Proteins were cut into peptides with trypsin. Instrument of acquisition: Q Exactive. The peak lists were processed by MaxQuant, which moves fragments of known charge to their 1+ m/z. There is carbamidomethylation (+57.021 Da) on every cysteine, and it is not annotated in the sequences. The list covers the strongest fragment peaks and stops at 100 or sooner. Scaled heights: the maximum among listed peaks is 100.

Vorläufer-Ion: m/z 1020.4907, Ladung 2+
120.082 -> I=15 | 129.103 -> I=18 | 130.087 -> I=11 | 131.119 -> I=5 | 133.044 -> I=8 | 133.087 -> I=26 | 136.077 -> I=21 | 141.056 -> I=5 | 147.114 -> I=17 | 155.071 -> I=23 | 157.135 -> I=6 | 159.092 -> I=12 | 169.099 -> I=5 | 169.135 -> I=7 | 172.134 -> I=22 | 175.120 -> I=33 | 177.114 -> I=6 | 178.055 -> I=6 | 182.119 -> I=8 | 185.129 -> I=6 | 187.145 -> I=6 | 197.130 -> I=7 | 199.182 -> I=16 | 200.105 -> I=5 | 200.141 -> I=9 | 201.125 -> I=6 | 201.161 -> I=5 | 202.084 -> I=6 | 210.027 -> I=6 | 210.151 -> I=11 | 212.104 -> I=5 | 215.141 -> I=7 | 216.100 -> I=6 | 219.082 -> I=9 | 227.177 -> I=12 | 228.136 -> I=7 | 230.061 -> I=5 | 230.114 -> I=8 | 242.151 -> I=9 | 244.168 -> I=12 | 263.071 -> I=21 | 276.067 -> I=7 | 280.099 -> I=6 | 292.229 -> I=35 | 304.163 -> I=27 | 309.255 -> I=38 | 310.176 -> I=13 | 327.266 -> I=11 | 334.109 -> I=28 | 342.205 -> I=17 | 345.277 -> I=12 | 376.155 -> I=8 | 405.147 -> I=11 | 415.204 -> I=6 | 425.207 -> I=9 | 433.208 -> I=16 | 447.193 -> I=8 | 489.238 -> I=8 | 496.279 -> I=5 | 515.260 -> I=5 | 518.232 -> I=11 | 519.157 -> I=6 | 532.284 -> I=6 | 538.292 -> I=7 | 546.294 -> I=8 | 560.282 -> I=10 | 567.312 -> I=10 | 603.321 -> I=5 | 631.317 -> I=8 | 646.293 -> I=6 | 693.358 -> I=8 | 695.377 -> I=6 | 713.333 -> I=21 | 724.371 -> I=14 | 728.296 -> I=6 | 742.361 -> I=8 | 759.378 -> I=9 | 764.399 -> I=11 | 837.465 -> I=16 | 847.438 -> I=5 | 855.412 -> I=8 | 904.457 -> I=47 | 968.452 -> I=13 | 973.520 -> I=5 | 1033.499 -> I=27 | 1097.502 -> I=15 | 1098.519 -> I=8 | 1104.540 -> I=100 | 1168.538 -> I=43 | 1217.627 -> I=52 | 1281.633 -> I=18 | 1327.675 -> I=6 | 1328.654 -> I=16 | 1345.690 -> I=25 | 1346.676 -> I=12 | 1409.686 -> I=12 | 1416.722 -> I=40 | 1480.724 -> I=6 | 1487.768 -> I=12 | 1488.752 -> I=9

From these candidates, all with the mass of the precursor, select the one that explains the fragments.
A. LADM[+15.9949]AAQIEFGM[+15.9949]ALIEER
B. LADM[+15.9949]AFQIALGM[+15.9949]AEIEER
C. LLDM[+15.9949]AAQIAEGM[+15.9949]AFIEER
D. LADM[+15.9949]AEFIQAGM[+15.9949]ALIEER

C, which is LLDM[+15.9949]AAQIAEGM[+15.9949]AFIEER.

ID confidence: high, 99%
Assignments: y1 = 175.120 | y2 = 304.163 | y3 = 433.208 | y4 = 546.294 | y5 = 693.358 | y6 = 764.399 | y8 = 968.452 | y9 = 1097.502 | y10 = 1168.538 | y11 = 1281.633 | y12 = 1409.686 | y13 = 1480.724 | b2 = 227.177 | b3 = 342.205 | b4 = 489.238 | b5 = 560.282 | b6 = 631.317 | b7 = 759.378 | y7-CH4SO = 847.438 | y8-CH4SO = 904.457 | y9-CH4SO = 1033.499 | y10-CH4SO = 1104.540 | y11-CH4SO = 1217.627 | y12-CH4SO = 1345.690 | y13-CH4SO = 1416.722 | y14-CH4SO = 1487.768 | b5-CH4SO = 496.279 | b7-CH4SO = 695.377 | a2 = 199.182 | a5 = 532.284 | a6 = 603.321 | DM[+15.9949]A internal = 334.109 | LDM[+15.9949] internal = 376.155 | DM[+15.9949]AA internal = 405.147 | LDM[+15.9949]A internal = 447.193 | immonium F = 120.082